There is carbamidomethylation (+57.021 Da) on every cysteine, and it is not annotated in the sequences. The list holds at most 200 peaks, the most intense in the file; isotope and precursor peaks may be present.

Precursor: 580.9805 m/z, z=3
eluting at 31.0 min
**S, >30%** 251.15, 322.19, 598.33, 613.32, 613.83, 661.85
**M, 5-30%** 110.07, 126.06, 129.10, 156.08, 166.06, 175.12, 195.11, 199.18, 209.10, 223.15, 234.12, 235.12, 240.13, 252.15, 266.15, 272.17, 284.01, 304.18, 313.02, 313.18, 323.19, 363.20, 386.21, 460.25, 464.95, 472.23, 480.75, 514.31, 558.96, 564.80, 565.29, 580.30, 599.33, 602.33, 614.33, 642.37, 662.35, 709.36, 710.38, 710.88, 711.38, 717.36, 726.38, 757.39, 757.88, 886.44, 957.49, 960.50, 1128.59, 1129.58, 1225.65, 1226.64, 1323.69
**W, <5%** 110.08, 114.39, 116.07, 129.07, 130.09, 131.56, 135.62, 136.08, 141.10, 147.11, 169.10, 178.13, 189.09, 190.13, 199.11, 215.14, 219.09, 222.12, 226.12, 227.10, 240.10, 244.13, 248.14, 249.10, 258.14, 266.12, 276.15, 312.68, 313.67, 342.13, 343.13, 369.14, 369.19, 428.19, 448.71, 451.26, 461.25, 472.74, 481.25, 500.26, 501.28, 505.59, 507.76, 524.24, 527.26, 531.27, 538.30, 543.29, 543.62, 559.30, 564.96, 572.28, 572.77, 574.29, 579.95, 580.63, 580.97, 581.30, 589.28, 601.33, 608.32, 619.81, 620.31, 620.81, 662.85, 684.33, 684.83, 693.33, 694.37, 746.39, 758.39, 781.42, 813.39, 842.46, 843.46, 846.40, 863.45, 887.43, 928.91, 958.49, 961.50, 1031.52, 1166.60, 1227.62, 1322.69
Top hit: LHAPPPPAPHQPPAASR
How sure: secure
Modified residues: none | Chemical formula: C79H121N25O20 | Calculated monoisotopic mass: 1739.9220 Da | Explained intensity: 61% | Bonds covered: 12 of 16 | Protein: Tumor necrosis factor ligand superfamily member 11 (TNFSF11, O14788)
Peaks accounted for:
| m/z | ion |
|---|---|
| 110.07 | H immonium |
| 141.10 | int AP-CO |
| 169.10 | int AP |
| 175.12 | y1 |
| 195.11 | int PP |
| 209.10 | int HA |
| 223.15 | a2 |
| 226.12 | int QP |
| 235.12 | int PH |
| 240.13 | int PAA |
| 251.15 | b2 |
| 252.15 | b2 iso1 |
| 266.12 | int HQ |
| 266.15 | int APP |
| 304.18 | b3-H2O |
| 322.19 | b3 |
| 323.19 | b3 iso1 |
| 363.20 | int APPP |
| 386.21 | y4-H2O |
| 480.75 | y9^2+ |
| 481.25 | y9^2+ iso1 |
| 500.26 | int PPAPH |
| 501.28 | y5 |
| 507.76 | y10-NH3^2+ |
| 543.29 | y16^3+ |
| 543.62 | y16^3+ iso1 |
| 564.80 | y11^2+ |
| 565.29 | y11^2+ iso1 |
| 598.33 | y6 |
| 599.33 | y6 iso1 |
| 613.32 | y12^2+ |
| 613.83 | y12^2+ iso1 |
| 614.33 | y12^2+ iso2 |
| 661.85 | y13^2+ |
| 662.35 | y13^2+ iso1 |
| 662.85 | y13^2+ iso2 |
| 709.36 | y7-NH3 |
| 710.38 | y14^2+ |
| 710.88 | y14^2+ iso1 |
| 711.38 | y14^2+ iso2 |
| 726.38 | y7 |
| 863.45 | y8 |
| 960.50 | y9 |
| 961.50 | y9 iso1 |
| 1128.59 | y11 |
| 1129.58 | y11 iso1 |
| 1225.65 | y12 |
| 1322.69 | y13 |

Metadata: Species: Homo sapiens. Frag. method: HCD.